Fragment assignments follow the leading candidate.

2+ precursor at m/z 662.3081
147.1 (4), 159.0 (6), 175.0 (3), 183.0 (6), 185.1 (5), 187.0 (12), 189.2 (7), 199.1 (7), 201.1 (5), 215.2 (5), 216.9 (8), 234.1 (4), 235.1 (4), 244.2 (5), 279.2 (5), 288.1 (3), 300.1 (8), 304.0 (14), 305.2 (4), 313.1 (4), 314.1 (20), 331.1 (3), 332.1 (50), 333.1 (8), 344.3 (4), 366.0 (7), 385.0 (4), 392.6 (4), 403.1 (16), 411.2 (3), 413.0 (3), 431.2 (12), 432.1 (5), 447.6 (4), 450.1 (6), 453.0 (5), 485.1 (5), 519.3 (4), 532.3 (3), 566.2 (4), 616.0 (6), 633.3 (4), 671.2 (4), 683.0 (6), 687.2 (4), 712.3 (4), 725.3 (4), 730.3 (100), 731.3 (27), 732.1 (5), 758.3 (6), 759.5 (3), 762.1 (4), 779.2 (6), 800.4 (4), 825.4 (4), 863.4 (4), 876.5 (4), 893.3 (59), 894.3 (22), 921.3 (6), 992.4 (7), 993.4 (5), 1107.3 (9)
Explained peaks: {"y1": 175.0, "y4": 532.3, "y5": 633.3, "y6": 730.3, "y7": 893.3, "y9": 1107.3, "b2": 216.9, "b3": 332.1, "b4": 431.2, "y6-18": 712.3, "b2-18": 199.1, "b3-18": 314.1, "b4-18": 413.0, "a4": 403.1, "y2 or a3": 304.0, "b4 M+1": 432.1, "y6 M+1": 731.3, "y7 M+1": 894.3}
Best hit: DTDVYPTLDER [high]
Molecular formula: C56H86N14O23 | Share of listed intensity explained: 62% | Bond coverage: 7 of 10 | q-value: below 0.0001 | From protein: N-acetylmuramoyl-L-alanine amidase (HMPREF0389_00695, D6GPS2) | Order taken from the database: D1-T2, L8-E10

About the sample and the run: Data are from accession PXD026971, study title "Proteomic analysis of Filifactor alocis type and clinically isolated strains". Organism(s): Filifactor alocis. Sample conditions: material: cells; medium: fastidious anaerobe agar; time: 3 days; extract: tryptic digest (PreOmics iST). Proteolytic enzyme: trypsin. Which instrument and fragmentation? Orbitrap Fusion and HCD. Low-resolution MS/MS; allow 0.5 m/z on fragment masses.